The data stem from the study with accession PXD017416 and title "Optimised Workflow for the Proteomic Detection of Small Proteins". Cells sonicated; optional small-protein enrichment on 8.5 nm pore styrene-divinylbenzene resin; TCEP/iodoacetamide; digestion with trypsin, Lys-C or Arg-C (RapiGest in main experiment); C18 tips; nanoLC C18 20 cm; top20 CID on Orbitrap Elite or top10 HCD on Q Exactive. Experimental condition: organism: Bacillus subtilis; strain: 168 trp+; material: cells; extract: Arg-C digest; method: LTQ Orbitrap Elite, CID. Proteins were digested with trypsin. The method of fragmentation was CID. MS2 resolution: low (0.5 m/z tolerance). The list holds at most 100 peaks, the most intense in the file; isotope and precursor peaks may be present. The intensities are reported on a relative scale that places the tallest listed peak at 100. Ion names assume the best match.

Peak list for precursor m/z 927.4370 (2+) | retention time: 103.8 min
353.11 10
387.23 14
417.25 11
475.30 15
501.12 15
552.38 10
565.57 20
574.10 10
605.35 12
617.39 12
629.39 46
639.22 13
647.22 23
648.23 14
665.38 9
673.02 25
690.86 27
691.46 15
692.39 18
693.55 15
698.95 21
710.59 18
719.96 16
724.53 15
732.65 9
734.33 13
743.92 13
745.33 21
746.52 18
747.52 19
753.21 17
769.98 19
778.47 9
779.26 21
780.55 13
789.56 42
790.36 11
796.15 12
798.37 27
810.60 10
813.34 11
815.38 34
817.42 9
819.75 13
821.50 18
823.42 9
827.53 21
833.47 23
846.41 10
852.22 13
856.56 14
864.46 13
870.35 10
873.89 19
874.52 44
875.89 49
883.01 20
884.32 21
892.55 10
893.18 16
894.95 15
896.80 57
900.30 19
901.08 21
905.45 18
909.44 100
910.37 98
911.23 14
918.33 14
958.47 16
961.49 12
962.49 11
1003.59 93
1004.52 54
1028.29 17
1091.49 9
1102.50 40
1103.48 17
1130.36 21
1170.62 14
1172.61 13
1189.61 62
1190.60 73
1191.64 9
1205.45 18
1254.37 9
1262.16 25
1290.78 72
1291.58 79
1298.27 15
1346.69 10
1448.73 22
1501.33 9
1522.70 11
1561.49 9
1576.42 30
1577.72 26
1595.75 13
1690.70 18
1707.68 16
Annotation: 617.39 -> y5, 745.33 -> y6, 874.52 -> y7, 1003.59 -> y8, 1102.50 -> y9, 1189.61 -> y10, 1290.78 -> y11, 1448.73 -> y13, 1577.72 -> y14, 789.56 -> y14²⁺, 665.38 -> b6, 1707.68 -> b15, 1172.61 -> y10-NH3, 475.30 -> b4-H2O, 647.22 -> b6-H2O, 734.33 -> b7-H2O, 833.47 -> b8-H2O, 1091.49 -> b10-H2O, 1690.70 -> b15-NH3, 918.33 -> parent-H2O²⁺, 1004.52 -> y8 iso1, 1103.48 -> y9 iso1
Match: EFESATSVEEQDEILK (prob. 99%)
PTMs: none
Elemental formula: C79H124N18O33
Monoisotopic mass: 1852.8578 Da
Precursor mass error: +0.9 ppm
Matched intensity: 29%
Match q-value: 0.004